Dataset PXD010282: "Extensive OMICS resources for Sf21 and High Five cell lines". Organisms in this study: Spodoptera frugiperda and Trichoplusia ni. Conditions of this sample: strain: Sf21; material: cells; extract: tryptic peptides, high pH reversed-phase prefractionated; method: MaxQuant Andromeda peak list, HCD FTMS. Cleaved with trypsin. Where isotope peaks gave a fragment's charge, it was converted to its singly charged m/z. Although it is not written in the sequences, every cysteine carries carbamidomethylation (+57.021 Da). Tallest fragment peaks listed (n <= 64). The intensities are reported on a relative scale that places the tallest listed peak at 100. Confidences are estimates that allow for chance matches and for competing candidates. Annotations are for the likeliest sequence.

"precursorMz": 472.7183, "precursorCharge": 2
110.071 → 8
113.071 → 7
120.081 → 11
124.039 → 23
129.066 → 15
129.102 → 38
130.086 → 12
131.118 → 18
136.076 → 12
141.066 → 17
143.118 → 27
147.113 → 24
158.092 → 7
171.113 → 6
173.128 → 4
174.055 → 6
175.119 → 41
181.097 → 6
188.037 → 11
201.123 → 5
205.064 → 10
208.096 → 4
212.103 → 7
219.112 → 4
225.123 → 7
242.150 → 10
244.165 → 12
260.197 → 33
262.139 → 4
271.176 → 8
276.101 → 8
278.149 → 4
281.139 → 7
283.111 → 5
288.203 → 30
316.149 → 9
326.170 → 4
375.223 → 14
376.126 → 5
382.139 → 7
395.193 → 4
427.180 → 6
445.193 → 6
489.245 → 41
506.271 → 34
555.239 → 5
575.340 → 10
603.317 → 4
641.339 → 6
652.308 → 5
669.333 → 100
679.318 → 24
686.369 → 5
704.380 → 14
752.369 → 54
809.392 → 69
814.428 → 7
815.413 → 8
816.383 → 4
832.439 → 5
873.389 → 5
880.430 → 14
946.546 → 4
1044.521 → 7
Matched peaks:
y1 +R 175.119
y2 +L 288.203
y3 +W[Dioxidation] 506.271
y4 +Y 669.333
y6 +GM[Oxidation] 873.389
b2 +AG 129.066
b3 +M[Oxidation] 276.101
y1-NH3 158.092
y2-NH3 271.176
y3-NH3 489.245
y4-NH3 652.308
y5-CH4SO 752.369
y6-CH4SO 809.392
b3-CH4SO 212.103
immonium Y 136.076
Putative IDs:
1. AGM[Oxidation]YW[Dioxidation]LR	good
Formula: C42H61N11O12S
Theoretical neutral mass: 943.4222 Da
Intensity explained: 47%
Backbone bonds with an ion: 6 of 6
Measured neutral mass: 943.422 Da
Stretches of unproven order: none